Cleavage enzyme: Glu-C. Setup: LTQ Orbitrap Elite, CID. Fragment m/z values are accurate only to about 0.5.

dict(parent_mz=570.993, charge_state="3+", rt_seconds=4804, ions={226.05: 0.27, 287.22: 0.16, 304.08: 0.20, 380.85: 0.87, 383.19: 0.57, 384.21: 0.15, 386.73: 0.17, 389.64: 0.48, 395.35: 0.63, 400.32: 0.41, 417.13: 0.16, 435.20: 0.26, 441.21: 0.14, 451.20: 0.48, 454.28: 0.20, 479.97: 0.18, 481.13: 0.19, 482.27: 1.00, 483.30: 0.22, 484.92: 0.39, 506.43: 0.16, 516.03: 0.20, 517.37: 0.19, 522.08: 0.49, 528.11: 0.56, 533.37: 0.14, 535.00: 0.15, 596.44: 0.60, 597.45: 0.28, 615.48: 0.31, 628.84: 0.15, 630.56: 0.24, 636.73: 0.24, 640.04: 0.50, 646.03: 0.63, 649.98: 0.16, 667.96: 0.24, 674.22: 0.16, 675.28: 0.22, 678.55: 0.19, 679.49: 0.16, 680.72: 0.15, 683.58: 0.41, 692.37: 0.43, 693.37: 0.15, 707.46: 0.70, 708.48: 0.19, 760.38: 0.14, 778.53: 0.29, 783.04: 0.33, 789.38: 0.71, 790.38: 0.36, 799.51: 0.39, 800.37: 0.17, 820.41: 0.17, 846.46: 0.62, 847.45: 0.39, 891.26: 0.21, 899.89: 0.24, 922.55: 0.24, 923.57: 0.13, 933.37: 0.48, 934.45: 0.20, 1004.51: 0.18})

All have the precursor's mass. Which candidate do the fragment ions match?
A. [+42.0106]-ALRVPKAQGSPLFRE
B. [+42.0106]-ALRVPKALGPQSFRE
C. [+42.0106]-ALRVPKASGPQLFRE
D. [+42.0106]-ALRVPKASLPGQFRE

Pick C, [+42.0106]-ALRVPKASGPQLFRE.

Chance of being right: 0.99
Assigned peaks: 304.08 [y2]; 451.20 [y3]; 226.05 [y3++]; 692.37 [y5]; 789.38 [y6]; 395.35 [y6++]; 846.46 [y7]; 933.37 [y8]; 1004.51 [y9]; 615.48 [y11++]; 799.51 [y14++]; 383.19 [b3]; 482.27 [b4]; 707.46 [b6]; 778.53 [b7]; 389.64 [b7++]; 922.55 [b9]; 522.08 [b14+++]; 675.28 [y5-NH3]; 454.28 [a4]; 384.21 [b3 M+1]; 483.30 [b4 M+1]; 693.37 [y5 M+1]; 708.48 [b6 M+1]; 790.38 [y6 M+1]; 847.45 [y7 M+1]; 923.57 [b9 M+1]; 934.45 [y8 M+1]